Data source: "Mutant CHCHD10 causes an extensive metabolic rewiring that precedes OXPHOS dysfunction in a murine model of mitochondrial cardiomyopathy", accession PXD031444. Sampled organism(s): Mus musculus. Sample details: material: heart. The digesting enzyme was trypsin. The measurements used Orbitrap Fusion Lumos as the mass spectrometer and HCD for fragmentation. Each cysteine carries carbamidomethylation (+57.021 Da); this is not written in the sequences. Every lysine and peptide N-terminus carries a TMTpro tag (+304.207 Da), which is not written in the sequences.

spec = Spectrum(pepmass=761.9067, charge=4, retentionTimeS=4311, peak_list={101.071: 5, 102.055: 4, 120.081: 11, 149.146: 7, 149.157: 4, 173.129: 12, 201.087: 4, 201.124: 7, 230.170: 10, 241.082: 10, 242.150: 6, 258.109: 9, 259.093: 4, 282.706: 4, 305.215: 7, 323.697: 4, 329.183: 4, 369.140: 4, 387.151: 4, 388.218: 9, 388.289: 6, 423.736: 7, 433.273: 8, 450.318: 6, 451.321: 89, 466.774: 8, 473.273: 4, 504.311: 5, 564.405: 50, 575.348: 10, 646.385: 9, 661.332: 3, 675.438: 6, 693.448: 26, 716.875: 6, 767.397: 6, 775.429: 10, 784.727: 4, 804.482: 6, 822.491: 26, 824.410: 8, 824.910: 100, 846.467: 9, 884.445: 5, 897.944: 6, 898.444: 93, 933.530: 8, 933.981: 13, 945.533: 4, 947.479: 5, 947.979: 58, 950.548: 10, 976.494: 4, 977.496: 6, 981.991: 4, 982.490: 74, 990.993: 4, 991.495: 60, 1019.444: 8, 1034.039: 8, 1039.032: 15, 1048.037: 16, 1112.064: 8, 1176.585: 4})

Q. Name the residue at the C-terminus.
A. Residue: lysine (K).

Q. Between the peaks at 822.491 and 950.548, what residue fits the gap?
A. gap=128.057; residue=glutamine (Q); residue mass=128.059

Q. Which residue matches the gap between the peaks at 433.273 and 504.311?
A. They sit 71.038 apart, and that matches alanine (A) (residue mass 71.037).

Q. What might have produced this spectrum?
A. QAAAEAVSERDTDFVSLQEELK
Estimated confidence: near certain
Alternatives: none found

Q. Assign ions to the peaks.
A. {"101.07": "Q immonium", "102.06": "E immonium", "120.08": "F immonium", "173.13": "SL-CO internal", "201.09": "AE internal", "201.12": "SL internal", "241.08": "EE-H2O internal", "242.15": "LQ internal", "258.11": "QE internal", "259.09": "EE internal", "282.71": "y2++", "305.22": "intact tag", "329.18": "SLQ internal", "369.14": "QEE-H2O internal", "387.15": "QEE internal", "433.27": "b1+", "451.32": "y1+", "466.77": "y5-H2O++", "504.31": "b2+", "564.41": "y2+", "575.35": "b3+", "646.39": "b4+", "675.44": "y3-H2O+", "693.45": "y3+", "716.88": "b11++", "767.40": "b12++", "775.43": "b5+", "804.48": "y4-H2O+", "822.49": "y4+", "824.91": "b13++", "846.47": "b6+", "898.44": "b14++", "933.53": "y5-NH3+", "945.53": "b7+", "947.98": "b15++", "950.55": "y5+", "982.49": "b16-H2O++", "991.50": "b16++", "1039.03": "b17-H2O++", "1048.04": "b17++", "1112.06": "b18++", "1176.59": "b19++"}